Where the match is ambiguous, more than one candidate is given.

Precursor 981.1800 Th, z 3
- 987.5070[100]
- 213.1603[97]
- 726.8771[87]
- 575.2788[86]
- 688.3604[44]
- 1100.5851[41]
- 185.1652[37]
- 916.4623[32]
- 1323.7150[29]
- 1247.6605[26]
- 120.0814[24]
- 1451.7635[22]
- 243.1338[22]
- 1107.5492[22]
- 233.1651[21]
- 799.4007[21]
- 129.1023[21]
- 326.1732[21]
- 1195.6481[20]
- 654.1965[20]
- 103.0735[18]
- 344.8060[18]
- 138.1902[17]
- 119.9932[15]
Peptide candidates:
* VLVEWLRDPSQELEFIADILNQDAK - probable
Modified residues: none | Formula: C133H209N33O42 | Monoisotopic mass: 2940.5233 Da | Bond coverage: 10 of 24 | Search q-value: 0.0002 | Source protein: Protein farnesyltransferase/geranylgeranyltransferase type-1 subunit alpha (FNTA, P49354) | Protein positions: 174-198 | Organism: Homo sapiens | Residues the ladder does not order: V1-L2, V3-S10, L13-E14, D18-I19, N21-K25
Marked peaks: 120.0814 [immonium F], 129.1023 [y1-H2O], 185.1652 [a2], 213.1603 [b2], 243.1338 [internal EL], 575.2788 [y5], 688.3604 [y6], 726.8771 [b12 2+], 916.4623 [y8], 987.5070 [y9], 1100.5851 [y10], 1195.6481 [b10], 1247.6605 [y11], 1323.7150 [b11]

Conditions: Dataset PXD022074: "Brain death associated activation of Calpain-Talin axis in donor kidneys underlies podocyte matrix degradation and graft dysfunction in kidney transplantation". The origin of the sample is Homo sapiens. Sample conditions: run type: fraction series; material: kidney cortex biopsy, pooled; fraction: gel slice 14. Cleaved with trypsin. The measurements were made on Q Exactive HF.